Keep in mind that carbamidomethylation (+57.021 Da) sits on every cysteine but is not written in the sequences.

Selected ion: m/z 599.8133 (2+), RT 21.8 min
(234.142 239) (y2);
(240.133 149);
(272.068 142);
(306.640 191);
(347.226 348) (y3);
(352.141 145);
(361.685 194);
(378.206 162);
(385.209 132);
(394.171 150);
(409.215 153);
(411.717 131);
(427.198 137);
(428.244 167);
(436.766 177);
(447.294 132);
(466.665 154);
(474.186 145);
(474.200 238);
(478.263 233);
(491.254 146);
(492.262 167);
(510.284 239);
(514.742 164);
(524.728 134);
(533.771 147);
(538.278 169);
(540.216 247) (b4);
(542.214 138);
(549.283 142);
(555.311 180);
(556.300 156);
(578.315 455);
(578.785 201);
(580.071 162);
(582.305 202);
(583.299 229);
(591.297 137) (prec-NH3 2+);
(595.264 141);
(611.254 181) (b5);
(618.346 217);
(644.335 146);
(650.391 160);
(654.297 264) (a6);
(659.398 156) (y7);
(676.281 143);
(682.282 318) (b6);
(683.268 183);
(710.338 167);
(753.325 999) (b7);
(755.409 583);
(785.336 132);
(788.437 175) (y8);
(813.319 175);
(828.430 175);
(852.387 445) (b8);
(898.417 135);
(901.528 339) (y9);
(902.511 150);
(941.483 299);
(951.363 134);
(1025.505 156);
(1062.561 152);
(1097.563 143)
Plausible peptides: {"HCLEAAAVLSK": "99%"}
Elemental formula: C51H87N15O16S; Calculated monoisotopic mass: 1197.6176 Da; Mass error: -4.6 ppm; Explained intensity: 29%; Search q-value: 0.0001; Stretches of unproven order: H1-C2, S10-K11

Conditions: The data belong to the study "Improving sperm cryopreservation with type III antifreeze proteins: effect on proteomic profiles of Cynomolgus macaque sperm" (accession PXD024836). The study asks how antifreeze protein III (AFP III) protects cynomolgus macaque sperm during cryopreservation. Sperm proteomes of three groups were compared: fresh sperm, sperm frozen-thawed without AFP III, and sperm frozen-thawed with 0.1 µg/ml AFP III. Conditions of this sample: organism: Macaca fascicularis; material: sperm. Cleaved with trypsin. Spectra were acquired on timsTOF Pro.